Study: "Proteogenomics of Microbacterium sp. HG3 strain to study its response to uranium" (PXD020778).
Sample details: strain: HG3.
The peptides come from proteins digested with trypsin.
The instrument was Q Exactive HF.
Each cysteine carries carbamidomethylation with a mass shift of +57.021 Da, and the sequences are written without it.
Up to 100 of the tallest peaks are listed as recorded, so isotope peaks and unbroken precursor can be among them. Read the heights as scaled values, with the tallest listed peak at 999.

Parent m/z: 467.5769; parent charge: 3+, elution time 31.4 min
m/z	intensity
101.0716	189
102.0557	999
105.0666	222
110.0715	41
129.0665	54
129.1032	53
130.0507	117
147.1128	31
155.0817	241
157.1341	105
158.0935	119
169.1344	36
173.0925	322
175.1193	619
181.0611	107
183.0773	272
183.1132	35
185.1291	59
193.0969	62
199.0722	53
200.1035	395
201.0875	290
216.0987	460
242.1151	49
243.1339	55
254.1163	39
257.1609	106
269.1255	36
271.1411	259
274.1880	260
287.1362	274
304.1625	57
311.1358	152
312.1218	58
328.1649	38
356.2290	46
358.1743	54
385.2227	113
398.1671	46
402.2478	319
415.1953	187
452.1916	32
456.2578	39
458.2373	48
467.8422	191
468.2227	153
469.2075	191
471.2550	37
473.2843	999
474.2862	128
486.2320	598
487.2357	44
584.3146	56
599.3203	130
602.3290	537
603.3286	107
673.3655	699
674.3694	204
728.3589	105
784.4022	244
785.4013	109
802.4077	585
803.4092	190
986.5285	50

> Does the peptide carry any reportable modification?
Modifications to report: none.

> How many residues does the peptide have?
Residue count: 13.

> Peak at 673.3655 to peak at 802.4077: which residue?
It works out to 129.0422, which fits glutamate (E) (residue mass 129.0426).

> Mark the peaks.
* 175.1193 = y1
* 274.1880 = y2
* 402.2478 = y3
* 473.2843 = y4
* 602.3290 = y5
* 673.3655 = y6
* 802.4077 = y7
* 986.5285 = y9
* 216.0987 = b2
* 287.1362 = b3
* 415.1953 = b4
* 486.2320 = b5
* 599.3203 = b6
* 728.3589 = b7
* 158.0935 = y1-NH3
* 257.1609 = y2-NH3
* 385.2227 = y3-NH3
* 456.2578 = y4-NH3
* 584.3146 = y5-H2O
* 784.4022 = y7-H2O
* 199.0722 = b2-NH3
* 269.1255 = b3-H2O
* 398.1671 = b4-NH3
* 469.2075 = b5-NH3
* 458.2373 = a5
* 157.1341 = int AI-CO
* 173.0925 = int EA-CO
* 183.0773 = int EA-H2O
* 185.1291 = int AI
* 200.1035 = int QA
* 201.0875 = int EA
* 243.1339 = int IE
* 271.1411 = int AQA
* 328.1649 = int QAQ
* 101.0716 = immonium Q
* 102.0557 = immonium E
* 474.2862 = y4 isotope
* 487.2357 = b5 isotope
* 603.3286 = y5 isotope
* 674.3694 = y6 isotope
* 785.4013 = y7-H2O isotope
* 803.4092 = y7 isotope

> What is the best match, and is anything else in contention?
SQAQAIEAEAQVR
Reliability: 99%

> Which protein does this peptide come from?
Cell division initiation protein (MLI01_26730, A0A4Y4B7L8, Microbacterium maritypicum), residues 341 to 353; the same sequence is also encoded elsewhere (other genes: 3).

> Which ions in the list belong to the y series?
y1, y2, y3, y4, y5, y6, y7 and y9.

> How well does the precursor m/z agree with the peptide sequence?
Expected m/z 467.5758; deviation +2.4 ppm.

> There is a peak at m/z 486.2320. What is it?
Identity of m/z 486.2320: b5 - the first 5 residues (SQAQA), charge 1+.